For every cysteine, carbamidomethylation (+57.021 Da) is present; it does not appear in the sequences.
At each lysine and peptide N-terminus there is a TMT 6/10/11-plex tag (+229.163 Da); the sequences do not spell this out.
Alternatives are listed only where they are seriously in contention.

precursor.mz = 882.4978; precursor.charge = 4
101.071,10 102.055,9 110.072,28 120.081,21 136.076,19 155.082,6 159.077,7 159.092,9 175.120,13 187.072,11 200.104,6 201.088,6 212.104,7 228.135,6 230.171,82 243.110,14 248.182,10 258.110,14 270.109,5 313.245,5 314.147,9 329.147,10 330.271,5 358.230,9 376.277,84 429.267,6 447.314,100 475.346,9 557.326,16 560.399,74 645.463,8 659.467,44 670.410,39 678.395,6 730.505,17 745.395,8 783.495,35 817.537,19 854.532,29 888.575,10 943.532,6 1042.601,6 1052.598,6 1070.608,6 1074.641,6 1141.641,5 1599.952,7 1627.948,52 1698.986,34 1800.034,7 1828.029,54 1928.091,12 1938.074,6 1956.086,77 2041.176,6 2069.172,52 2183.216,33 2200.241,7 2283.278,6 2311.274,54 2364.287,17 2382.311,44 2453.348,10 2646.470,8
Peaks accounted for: 101.071 immonium Q, 102.055 immonium E, 159.077 int. AS, 187.072 int. GE, 200.104 int. AQ, 201.088 int. EA, 228.135 int. IN, 230.171 tag ion, 243.110 int. NQ, 258.110 int. EQ, 314.147 int. NQA, 329.147 int. AEQ, 358.230 b1, 376.277 y1, 429.267 b2, 447.314 y2, 557.326 b3, 560.399 y3, 659.467 y4, 670.410 b4, 730.505 y5, 783.495 b5, 817.537 y6, 854.532 b6, 888.575 y7, 1052.598 b8-H2O, 1070.608 b8, 1074.641 y9, 1141.641 b9, 1599.952 a11, 1627.948 b11, 1698.986 b12, 1800.034 a13, 1828.029 b13, 1928.091 a14, 1938.074 b14-H2O, 1956.086 b14, 2041.176 a15, 2069.172 b15, 2183.216 b16, 2283.278 a17, 2311.274 b17, 2364.287 b18-H2O, 2382.311 b18, 2453.348 b19
Ranked matches:
- QAQILASEAEKAEQINQAAGEASAVLAK (confidence 0.99)
Formula: C144[13C]12H263N38[15N]3O50
Monoisotopic mass: 3525.9611 Da
Mass error: +0.3 ppm
Backbone bonds with an ion: 24 of 27
Protein match: Stomatin-like protein 2, mitochondrial (STOML2, Q9UJZ1)
Location: 223-250
Species: Homo sapiens
Observed mass: 3525.962 Da
Order not fixed by the main ion series: S7-E8, E10-K11, G20-E21

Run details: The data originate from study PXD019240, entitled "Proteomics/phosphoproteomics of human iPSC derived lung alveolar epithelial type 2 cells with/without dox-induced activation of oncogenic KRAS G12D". Sample: Homo sapiens. Digestion of the proteins employed trypsin. MS instrument: Q Exactive HF-X. Fragment peaks have been charge-reduced to 1+ wherever their charge could be determined.